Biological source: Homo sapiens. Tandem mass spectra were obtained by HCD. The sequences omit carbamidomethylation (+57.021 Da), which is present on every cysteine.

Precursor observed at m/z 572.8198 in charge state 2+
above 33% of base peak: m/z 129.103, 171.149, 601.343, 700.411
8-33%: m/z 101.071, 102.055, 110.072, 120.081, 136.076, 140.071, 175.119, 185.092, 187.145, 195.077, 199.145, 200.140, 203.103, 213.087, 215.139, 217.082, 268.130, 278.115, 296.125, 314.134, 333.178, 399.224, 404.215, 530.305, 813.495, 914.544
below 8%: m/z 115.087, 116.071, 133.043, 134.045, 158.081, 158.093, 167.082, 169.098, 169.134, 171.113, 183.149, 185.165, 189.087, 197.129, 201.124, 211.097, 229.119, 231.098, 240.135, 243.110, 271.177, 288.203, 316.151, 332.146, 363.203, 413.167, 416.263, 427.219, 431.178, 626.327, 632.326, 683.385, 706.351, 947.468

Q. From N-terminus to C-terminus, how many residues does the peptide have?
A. Residue count: 10.

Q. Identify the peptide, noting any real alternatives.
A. ETTLVANQLR
Chance of being right: 0.99

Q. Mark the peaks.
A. 101.071 is imm. Q, 102.055 is a1, 158.093 is y1-NH3, 171.113 is int(VA), 175.119 is y1, 187.145 is int(TL-CO), 197.129 is int(TL-H2O), 203.103 is a2, 213.087 is b2-H2O, 215.139 is int(TL), 231.098 is b2, 243.110 is int(NQ), 271.177 is y2-NH3, 288.203 is y2, 314.134 is b3-H2O, 332.146 is b3, 416.263 is y3, 427.219 is b4-H2O, 530.305 is y4, 601.343 is y5, 683.385 is y6-NH3, 700.411 is y6, 813.495 is y7, 914.544 is y8

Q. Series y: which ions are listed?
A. y1, y2, y3, y4, y5, y6, y7 and y8.

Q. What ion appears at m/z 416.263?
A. The peak at m/z 416.263 belongs to y3, i.e. the last 3 residues (QLR), charge 1+.

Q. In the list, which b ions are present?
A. b2 and b3.